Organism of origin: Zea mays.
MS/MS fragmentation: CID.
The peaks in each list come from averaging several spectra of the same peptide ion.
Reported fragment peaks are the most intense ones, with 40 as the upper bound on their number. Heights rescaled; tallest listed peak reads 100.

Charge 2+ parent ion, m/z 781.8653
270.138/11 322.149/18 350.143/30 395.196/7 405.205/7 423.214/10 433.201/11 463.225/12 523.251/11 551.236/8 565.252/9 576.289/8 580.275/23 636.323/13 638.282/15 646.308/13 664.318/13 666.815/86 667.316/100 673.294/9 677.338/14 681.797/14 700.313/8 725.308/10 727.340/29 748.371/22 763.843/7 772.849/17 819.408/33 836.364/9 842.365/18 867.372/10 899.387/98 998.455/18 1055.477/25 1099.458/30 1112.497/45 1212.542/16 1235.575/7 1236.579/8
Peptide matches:
1. LSSYGGVGDFGGAYGR: secure
Mods: none; Molecular formula: C69H99N19O23; Matched intensity: 48%; Backbone bonds with an ion: 12 of 15; Order not shown by the fragments: G12-A13, Y14-R16
Peak assignments: 270.138: b3-H2O, 395.196: y3, 433.201: b4-H2O, 523.251: y5, 565.252: b6, 580.275: y6, 636.323: a7, 638.282: y13++, 646.308: b7-H2O, 664.318: b7, 681.797: y14++, 725.308: y15++, 727.340: y7, 772.849: precursor-H2O++, 836.364: b9, 842.365: y8, 899.387: y9, 998.455: y10, 1055.477: y11, 1112.497: y12